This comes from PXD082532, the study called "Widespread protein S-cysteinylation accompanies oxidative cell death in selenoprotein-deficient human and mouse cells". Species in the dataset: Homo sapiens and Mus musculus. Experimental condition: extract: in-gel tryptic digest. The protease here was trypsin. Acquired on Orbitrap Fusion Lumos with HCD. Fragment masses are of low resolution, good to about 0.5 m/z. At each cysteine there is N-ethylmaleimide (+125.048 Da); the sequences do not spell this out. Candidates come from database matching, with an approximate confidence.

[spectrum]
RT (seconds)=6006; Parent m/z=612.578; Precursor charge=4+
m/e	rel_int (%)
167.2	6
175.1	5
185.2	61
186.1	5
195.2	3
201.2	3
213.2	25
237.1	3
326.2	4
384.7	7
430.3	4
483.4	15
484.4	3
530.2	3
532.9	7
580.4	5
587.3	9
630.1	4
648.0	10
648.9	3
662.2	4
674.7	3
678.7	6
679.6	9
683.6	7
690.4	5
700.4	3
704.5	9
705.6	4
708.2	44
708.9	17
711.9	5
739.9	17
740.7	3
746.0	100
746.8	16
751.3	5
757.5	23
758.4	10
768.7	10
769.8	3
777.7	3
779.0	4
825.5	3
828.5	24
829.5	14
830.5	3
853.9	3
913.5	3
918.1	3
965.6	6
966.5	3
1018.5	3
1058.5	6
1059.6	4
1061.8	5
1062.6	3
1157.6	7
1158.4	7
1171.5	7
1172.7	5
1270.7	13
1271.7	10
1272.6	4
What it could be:
* [+42.0106]-AVLSAEQLRDEEVHAGLGELLR (prob. 75%)
Neutral mass: 2446.283 Da
Labelled peaks:
175.1  y1+
201.2  y3++
587.3  y5+
700.4  y6+
757.5  y7+
828.5  y8+
965.6  y9+
483.4  y9++
532.9  y10++
853.9  y15++
918.1  y16++
1061.8  y19++
708.2  y19+++
746.0  y20+++
213.2  b2+
326.2  b3+
739.9  y20-H2O+++
195.2  b2-H2O+
185.2  a2+
758.4  y7+ iso1
829.5  y8+ iso1
966.5  y9+ iso1